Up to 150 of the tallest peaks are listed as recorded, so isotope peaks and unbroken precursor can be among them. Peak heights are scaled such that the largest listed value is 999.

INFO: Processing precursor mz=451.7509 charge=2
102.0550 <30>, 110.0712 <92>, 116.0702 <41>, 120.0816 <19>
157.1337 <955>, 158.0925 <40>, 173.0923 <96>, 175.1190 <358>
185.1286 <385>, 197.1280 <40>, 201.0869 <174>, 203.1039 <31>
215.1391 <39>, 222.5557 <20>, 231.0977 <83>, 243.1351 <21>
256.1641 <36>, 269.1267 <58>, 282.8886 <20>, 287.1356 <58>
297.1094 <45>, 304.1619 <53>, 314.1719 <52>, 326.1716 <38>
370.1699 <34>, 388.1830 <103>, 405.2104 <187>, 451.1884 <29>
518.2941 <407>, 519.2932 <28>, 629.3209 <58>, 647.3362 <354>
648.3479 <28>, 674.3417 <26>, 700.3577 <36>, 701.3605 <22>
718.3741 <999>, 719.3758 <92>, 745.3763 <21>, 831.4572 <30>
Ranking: {"ALAELTER": "99%"}
PTMs: none; Theoretical neutral mass: 901.4869 Da; Error: +0.4 ppm; Matched intensity: 91%; Bonds covered: 7 of 7; Neutral mass: 901.487 Da; Order taken from the database: none
Peak labels: [(102.06, "immonium E"), (157.13, "a2"), (158.09, "y1-NH3"), (173.09, "int(AE-CO)"), (175.12, "y1"), (185.13, "b2"), (197.13, "int(LT-H2O)"), (201.09, "int(AE)"), (203.10, "int(TE-CO)"), (215.14, "int(LT)"), (231.10, "int(TE)"), (243.14, "int(EL)"), (256.16, "b3"), (287.14, "y2-NH3"), (304.16, "y2"), (314.17, "int(LAE)"), (388.18, "y3-NH3"), (405.21, "y3"), (518.29, "y4"), (519.29, "y4+i"), (629.32, "y5-H2O"), (647.34, "y5"), (700.36, "y6-H2O"), (701.36, "y6-H2O+i"), (718.37, "y6"), (719.38, "y6+i"), (831.46, "y7")]

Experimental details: The analysed material came from Haloferax volcanii. The study maps the protein-protein interaction network of archaeal translation initiation factors and RNA polymerase subunits in Haloferax volcanii. N-terminally His6-tagged baits were overproduced in deletion or wild-type strains, affinity isolated under high salt, and co-isolated proteins identified by LC-MS/MS, with DHFR-overproducing and empty-vector strains as negative controls, in three biological replicates. Digest: trypsin. Fragment spectra were generated by HCD and measured on LTQ Orbitrap Velos.